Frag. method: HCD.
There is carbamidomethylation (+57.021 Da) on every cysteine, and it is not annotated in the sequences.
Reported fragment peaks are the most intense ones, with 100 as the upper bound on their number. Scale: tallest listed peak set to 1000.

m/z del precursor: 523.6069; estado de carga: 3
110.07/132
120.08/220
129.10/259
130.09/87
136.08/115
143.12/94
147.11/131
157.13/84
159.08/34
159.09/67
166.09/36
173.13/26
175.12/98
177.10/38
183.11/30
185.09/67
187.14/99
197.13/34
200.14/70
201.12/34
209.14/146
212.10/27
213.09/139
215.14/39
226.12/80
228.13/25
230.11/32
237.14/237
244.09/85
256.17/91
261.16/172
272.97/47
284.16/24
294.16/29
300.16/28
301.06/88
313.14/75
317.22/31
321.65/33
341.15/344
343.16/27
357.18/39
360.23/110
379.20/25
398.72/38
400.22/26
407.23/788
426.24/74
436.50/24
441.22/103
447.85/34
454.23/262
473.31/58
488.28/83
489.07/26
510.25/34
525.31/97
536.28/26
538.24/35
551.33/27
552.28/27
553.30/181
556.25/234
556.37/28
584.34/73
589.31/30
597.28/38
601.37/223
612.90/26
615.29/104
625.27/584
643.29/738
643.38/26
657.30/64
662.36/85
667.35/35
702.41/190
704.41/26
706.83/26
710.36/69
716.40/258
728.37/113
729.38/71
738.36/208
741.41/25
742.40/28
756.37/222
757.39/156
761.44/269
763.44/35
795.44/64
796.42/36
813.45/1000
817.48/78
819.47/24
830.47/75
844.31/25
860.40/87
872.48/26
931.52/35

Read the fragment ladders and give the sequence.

In neutral form, the 3+ precursor at m/z 523.6069 has a mass of 1567.799 Da.

y-ion ladder, read starting at the C-terminus, from H2O plus a proton (19.018):
y1 147.11: +128.09 = K
y2 261.16: +114.05 = N
y3 360.23: +99.07 = V
y4 473.31: +113.08 = L/I
y5 601.37: +128.06 = Q
y6 716.40: +115.03 = D
y7 813.45: +97.05 = P
Gap between the last y ion and the whole peptide (MH+): 755.36 = a gap (residues unknown)

Here is the b series, read from the N-terminus and starting from a proton (1.007):
b2 237.14: +236.13 = possibly H + V (order not shown)
b3 294.16: +57.02 = G
b4 441.22: +147.06 = F
b5 556.25: +115.03 = D
b6 643.29: +87.04 = S
b7 756.37: +113.08 = L/I

Sequence with mass gaps: {236.13}GFDSLPDQLVNK. L = Leu or Ile.

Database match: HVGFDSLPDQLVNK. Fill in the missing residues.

236.13 Da is HV, whose residues add up to 236.127.
Calculated mass 1567.799 Da; observed 1567.799 Da.

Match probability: 99%
Ion assignments:
110.07	imm. H
120.08	imm. F
129.10	y_1-H2O
130.09	y_1-NH3
147.11	y_1
173.13	SL-CO internal
183.11	SL-H2O internal
185.09	PD-CO internal
201.12	SL internal
209.14	a_2
213.09	PD internal
237.14	b_2
244.09	DQ internal
261.16	y_2
294.16	b_3
313.14	b_6-H2O^2+
341.15	PDQ internal
357.18	DQL internal
360.23	y_3
398.72	y_7-NH3^2+
407.23	y_7^2+
441.22	b_4
454.23	LPDQ internal
473.31	y_4
538.24	b_5-H2O
553.30	PDQLV internal
556.25	b_5
584.34	y_5-NH3
601.37	y_5
615.29	a_6
625.27	b_6-H2O
643.29	b_6
667.35	PDQLVN internal
716.40	y_6
738.36	b_7-H2O
756.37	b_7
795.44	y_7-H2O
796.42	y_7-NH3
813.45	y_7